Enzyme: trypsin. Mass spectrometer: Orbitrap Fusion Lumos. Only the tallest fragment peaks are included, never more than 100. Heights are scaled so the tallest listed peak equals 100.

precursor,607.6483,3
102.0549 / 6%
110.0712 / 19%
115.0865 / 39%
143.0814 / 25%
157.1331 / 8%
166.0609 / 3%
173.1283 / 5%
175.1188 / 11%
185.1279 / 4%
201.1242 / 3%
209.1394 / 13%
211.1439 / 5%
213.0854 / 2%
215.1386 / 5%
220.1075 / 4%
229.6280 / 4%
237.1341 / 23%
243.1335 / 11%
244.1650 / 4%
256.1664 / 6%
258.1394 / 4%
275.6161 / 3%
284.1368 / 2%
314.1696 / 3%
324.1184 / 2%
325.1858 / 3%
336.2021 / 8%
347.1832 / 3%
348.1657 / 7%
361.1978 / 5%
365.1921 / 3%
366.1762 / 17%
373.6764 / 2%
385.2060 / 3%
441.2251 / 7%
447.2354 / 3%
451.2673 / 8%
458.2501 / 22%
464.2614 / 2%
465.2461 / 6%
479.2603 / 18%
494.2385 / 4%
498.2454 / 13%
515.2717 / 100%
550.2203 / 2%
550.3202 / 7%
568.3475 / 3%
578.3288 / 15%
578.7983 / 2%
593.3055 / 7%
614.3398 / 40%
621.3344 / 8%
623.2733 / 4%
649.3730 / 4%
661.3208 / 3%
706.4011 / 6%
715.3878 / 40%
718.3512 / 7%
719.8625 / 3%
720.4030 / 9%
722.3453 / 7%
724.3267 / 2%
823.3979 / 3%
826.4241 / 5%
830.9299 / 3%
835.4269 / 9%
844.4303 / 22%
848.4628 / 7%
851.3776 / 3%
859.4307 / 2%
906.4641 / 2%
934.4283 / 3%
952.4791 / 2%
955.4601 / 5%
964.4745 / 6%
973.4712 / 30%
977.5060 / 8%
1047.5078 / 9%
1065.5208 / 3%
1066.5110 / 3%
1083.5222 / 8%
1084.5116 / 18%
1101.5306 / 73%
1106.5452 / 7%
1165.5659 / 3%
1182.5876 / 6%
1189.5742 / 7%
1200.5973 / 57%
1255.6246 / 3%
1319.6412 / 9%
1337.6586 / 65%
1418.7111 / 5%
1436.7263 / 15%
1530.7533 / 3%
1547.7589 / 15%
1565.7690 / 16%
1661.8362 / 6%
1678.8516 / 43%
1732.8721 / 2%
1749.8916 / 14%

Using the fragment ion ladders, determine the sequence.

Precursor record: m/z 607.6483 | charge 3+ | neutral mass 1819.923 Da.

y ladder (C-terminus first), start = water + proton (19.018):
y1 175.1188: +156.1010 = R
y2 361.1978: +186.0790 = W
y3 458.2501: +97.0523 = P
y4 515.2717: +57.0216 = G
y5 614.3398: +99.0681 = V
y6 715.3878: +101.0480 = T
y7 844.4303: +129.0425 = E
y8 973.4712: +129.0409 = E
y9 1101.5306: +128.0594 = Q
y10 1200.5973: +99.0667 = V
y11 1337.6586: +137.0613 = H
y12 1436.7263: +99.0677 = V
y13 1565.7690: +129.0427 = E
y14 1678.8516: +113.0826 = L/I
y15 1749.8916: +71.0400 = A
Step from the final y ion to the whole peptide (MH+): 71.04 = A

b series read N-terminus first; origin at a proton (1.007):
b2 143.0814: +142.0741 = possibly A + A
b3 256.1664: +113.0850 = L/I
b4 385.2060: +129.0396 = E
b6 621.3344: +236.1284 = possibly H + V
b7 720.4030: +99.0686 = V
b8 848.4628: +128.0598 = Q
b9 977.5060: +129.0432 = E
b10 1106.5452: +129.0392 = E

The peptide assignment is AALEVHVQEETVGPWR, for which the calculated mass is 1819.922 Da. The ladders do not distinguish L from I.

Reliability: firm
Interpreted peaks:
102.0549,immonium E
110.0712,immonium H
115.0865,a2
143.0814,b2
157.1331,internal AL-28
173.1283,internal TV-28
175.1188,y1
185.1279,internal AL
201.1242,internal TV
209.1394,internal VH-28
215.1386,internal LE-28
229.6280,y3^2+
237.1341,internal VH
243.1335,internal LE
256.1664,b3
258.1394,y4^2+
284.1368,internal PW
314.1696,internal ALE
336.2021,internal VHV
348.1657,internal EVH-18
361.1978,y2
365.1921,internal HVQ
366.1762,internal EVH
385.2060,b4
441.2251,y3-17
458.2501,y3
464.2614,internal VHVQ
465.2461,internal EVHV
479.2603,internal LEVH
494.2385,internal HVQE
498.2454,y4-17
515.2717,y4
614.3398,y5
621.3344,b6
715.3878,y6
720.4030,b7
826.4241,y7-18
830.9299,y14-18^2+
844.4303,y7
848.4628,b8
955.4601,y8-18
973.4712,y8
977.5060,b9
1083.5222,y9-18
1084.5116,y9-17
1101.5306,y9
1106.5452,b10
1182.5876,y10-18
1189.5742,b11-18
1200.5973,y10
1319.6412,y11-18
1337.6586,y11
1418.7111,y12-18
1436.7263,y12
1547.7589,y13-18
1565.7690,y13
1661.8362,y14-17
1678.8516,y14
1732.8721,y15-17
1749.8916,y15